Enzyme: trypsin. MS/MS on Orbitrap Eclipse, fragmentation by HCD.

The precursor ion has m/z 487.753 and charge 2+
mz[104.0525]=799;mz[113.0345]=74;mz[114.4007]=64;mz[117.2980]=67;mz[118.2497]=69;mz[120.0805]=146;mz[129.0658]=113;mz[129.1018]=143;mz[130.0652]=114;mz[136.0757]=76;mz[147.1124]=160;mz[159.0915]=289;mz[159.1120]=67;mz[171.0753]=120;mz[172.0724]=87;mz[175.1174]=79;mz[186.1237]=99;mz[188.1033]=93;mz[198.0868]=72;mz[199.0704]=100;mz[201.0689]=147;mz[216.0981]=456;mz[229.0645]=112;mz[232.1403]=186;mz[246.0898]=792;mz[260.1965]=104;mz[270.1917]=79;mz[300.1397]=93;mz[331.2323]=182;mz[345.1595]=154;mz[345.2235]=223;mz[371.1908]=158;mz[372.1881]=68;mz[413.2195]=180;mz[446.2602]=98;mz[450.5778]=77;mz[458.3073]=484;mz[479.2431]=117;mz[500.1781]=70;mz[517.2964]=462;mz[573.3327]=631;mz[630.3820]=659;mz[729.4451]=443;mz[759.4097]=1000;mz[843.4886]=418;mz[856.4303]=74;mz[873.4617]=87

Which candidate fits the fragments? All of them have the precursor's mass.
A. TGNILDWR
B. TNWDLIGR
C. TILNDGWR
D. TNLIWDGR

Answer: B, TNWDLIGR.

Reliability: 0.99
Explained peaks: 159.09 (imm. W); 175.12 (y1); 188.10 (a2); 198.09 (b2-H2O); 199.07 (b2-NH3); 216.10 (b2); 232.14 (y2); 345.22 (y3); 458.31 (y4); 479.24 (precursor-NH3++); 500.18 (b4-NH3); 573.33 (y5); 759.41 (y6); 856.43 (y7-NH3); 873.46 (y7)